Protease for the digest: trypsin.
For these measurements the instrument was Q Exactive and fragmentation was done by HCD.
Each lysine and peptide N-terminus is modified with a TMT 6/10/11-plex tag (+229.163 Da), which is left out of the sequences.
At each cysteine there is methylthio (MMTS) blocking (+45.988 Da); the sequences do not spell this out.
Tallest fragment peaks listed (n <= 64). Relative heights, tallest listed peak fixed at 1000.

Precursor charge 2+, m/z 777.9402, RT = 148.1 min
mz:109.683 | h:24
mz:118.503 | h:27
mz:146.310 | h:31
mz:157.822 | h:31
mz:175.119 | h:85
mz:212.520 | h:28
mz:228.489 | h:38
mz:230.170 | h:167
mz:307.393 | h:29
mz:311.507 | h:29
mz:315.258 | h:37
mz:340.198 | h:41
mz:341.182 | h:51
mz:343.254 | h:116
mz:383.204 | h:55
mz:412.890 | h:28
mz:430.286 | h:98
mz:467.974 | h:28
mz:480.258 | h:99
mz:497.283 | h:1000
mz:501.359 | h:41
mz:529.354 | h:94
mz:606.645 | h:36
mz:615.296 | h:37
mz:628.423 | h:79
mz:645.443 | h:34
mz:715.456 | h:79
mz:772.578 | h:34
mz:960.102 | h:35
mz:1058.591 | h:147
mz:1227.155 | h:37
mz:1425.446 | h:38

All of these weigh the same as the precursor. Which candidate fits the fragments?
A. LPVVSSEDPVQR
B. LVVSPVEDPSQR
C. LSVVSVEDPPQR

Pick C, LSVVSVEDPPQR.

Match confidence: 99%
Ion assignments: y1 175.119; intact tag 230.170; a1 315.258; b1 343.254; y3-NH3 383.204; b2 430.286; y4-NH3 480.258; y4 497.283; a3 501.359; b3 529.354; b4 628.423; b5 715.456; b8 1058.591